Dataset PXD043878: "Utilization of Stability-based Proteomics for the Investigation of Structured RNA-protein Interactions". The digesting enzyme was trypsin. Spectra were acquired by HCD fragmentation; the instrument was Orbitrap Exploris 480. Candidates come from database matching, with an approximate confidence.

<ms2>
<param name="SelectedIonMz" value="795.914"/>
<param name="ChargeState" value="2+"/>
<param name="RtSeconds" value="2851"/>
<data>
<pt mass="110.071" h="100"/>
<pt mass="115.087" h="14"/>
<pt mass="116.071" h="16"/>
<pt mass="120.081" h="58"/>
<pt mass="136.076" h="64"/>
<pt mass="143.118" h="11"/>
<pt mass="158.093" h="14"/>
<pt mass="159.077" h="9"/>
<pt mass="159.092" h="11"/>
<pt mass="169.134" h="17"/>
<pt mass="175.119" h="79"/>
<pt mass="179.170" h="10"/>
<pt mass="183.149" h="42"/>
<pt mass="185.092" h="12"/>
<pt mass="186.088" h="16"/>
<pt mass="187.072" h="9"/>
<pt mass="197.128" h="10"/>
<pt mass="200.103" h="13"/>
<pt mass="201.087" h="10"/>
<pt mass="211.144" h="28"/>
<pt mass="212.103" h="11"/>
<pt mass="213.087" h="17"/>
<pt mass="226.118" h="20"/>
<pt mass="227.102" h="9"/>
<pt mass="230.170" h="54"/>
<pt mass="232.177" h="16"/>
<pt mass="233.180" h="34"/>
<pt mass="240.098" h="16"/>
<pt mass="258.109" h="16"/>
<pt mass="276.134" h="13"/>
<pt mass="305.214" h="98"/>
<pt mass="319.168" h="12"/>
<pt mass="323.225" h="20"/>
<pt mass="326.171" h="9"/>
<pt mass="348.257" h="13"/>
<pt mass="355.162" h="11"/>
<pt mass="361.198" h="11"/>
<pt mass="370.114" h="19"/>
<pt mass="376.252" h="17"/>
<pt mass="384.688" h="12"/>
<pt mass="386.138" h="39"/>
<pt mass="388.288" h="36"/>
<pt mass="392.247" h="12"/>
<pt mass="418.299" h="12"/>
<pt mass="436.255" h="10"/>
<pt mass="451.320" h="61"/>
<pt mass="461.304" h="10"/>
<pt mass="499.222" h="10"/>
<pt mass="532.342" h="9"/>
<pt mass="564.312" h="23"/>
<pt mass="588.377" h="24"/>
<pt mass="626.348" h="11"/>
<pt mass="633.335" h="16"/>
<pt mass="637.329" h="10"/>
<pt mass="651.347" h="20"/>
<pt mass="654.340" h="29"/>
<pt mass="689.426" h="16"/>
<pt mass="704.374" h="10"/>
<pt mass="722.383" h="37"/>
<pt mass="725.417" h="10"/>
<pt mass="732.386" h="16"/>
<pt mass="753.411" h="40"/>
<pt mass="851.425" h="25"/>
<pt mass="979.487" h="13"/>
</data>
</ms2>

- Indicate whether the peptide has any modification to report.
  Yes. Reportable: acetylation on the N-terminus and a TMTpro tag on K10.

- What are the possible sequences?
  {"(+42.01)-MDPLFQQTHK(+304.21)": "98%"}

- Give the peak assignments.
  451.320 -> y1, 588.377 -> y2, 689.426 -> y3, 386.138 -> b3, 499.222 -> b4, 326.171 -> int. DPL, 110.071 -> immonium H, 120.081 -> immonium F, 305.214 -> whole tag

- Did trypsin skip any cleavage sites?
  Count: 0.

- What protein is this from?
  Golgi SNAP receptor complex member 2 (GOSR2, O14653), residues 1 to 10.

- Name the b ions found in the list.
  b3 and b4.